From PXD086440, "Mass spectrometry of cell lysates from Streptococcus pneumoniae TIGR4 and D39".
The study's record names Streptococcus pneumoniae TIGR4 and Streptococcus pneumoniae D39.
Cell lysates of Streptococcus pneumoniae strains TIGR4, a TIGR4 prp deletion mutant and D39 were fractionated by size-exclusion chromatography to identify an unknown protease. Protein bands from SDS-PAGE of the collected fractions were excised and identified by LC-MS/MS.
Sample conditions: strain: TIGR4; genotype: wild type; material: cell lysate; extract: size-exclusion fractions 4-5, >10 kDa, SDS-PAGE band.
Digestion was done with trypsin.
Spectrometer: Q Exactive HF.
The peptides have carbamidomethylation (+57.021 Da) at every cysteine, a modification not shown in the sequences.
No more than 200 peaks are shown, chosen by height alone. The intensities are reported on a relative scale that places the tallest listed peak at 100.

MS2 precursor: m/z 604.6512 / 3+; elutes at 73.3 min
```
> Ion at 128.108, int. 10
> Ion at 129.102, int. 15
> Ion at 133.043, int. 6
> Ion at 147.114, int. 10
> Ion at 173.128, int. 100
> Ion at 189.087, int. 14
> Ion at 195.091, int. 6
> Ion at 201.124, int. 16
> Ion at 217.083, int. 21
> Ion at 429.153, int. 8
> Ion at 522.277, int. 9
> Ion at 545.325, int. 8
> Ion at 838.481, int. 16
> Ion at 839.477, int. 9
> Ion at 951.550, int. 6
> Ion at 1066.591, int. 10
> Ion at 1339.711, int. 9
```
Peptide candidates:
1) TVSEETVDLGHVVDAIK | fairly confident, 90%
PTMs: none; Chemical formula: C78H130N20O29; Mass error: +0.3 ppm; Share of listed intensity explained: 79%; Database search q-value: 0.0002; Neutral mass: 1810.932 Da; Residues the ladder does not order: T1-V2, S3-V7, G10-V12, V13-I16
Ions assigned: {"129.102": "y1-18", "147.114": "y1", "173.128": "a2", "189.087": "internal SE-28", "201.124": "b2", "217.083": "internal SE", "545.325": "y5", "838.481": "y8", "951.550": "y9", "1066.591": "y10"}